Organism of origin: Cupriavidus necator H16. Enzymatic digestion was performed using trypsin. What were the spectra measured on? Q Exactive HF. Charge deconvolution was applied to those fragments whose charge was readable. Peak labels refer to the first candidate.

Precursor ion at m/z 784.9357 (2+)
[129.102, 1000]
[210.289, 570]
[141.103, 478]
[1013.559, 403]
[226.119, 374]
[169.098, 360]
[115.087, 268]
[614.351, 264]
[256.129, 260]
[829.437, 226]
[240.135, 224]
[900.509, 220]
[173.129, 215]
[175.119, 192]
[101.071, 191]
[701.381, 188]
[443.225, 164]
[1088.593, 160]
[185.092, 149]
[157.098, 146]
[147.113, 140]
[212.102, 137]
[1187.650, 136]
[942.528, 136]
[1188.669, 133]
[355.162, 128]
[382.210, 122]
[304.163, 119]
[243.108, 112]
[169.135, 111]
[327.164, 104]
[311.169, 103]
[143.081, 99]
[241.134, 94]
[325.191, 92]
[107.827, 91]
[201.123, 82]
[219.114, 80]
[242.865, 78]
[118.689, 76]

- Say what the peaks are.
  147.113 is y1 | 614.351 is y5 | 701.381 is y6 | 829.437 is y8 | 942.528 is y9 | 1013.559 is y10 | 201.123 is b2 | 443.225 is b5 | 129.102 is y1-H2O | 240.135 is b3-H2O | 355.162 is b4-NH3 | 173.129 is a2 | 243.108 is int. GNA | 256.129 is int. ASP | 101.071 is Imm-Q

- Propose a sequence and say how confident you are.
  SLGNAIALGASPEQIK, probability 99%

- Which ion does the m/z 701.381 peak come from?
  The identity of the m/z 701.381 peak is y6: the last 6 residues (SPEQIK), charge 1+.